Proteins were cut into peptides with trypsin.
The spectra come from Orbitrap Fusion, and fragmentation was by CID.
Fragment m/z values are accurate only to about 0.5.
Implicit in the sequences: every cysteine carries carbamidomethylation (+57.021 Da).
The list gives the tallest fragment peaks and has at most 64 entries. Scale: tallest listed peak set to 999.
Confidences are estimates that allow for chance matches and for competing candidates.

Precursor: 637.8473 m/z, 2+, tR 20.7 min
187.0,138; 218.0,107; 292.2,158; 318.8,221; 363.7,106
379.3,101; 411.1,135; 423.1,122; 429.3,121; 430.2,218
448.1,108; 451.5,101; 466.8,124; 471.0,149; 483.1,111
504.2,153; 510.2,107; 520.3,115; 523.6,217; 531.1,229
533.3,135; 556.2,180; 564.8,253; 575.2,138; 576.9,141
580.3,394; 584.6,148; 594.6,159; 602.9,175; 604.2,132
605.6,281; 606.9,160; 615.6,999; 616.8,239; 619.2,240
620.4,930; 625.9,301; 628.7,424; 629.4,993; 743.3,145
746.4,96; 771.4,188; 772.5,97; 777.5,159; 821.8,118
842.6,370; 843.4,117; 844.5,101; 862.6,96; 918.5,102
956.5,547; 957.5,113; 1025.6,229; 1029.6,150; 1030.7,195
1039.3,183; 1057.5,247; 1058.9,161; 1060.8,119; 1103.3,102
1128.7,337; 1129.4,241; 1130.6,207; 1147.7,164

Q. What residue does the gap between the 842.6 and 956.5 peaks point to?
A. The spacing of 113.9 matches asparagine (N), whose residue mass is 114.0.

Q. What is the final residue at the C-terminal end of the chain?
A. That is lysine (K).

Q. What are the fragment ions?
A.
218.0: y2
504.2: y5
575.2: y6
531.1: y10++
771.4: b7
842.6: b8
956.5: b9
1057.5: b10
1128.7: b11
628.7: precursor-H2O++
772.5: b7 13C
843.4: b8 13C
957.5: b9 13C

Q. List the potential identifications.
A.
1) TLEREAAANTAK: confident

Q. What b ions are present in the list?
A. b7, b8, b9, b10 and b11.